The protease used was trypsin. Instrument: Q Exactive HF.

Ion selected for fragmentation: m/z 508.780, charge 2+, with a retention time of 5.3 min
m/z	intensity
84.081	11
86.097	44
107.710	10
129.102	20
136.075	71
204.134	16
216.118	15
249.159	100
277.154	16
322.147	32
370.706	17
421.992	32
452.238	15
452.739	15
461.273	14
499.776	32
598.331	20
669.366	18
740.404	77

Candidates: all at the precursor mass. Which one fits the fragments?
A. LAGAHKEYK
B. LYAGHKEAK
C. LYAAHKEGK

LYAAHKEGK, labeled C. How many b and y ions does each candidate match? 1 for A, 5 for B and 8 for C.

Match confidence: 99%
Peak assignments:
ion	m/z
imm(K-NH3)	84.081
imm(L/I)	86.097
y1-H2O	129.102
imm(Y)	136.075
y2	204.134
a2	249.159
b2	277.154
y7++	370.706
y8++	452.238
y8++ isotope	452.739
y4	461.273
prec-H2O++	499.776
y5	598.331
y6	669.366
y7	740.404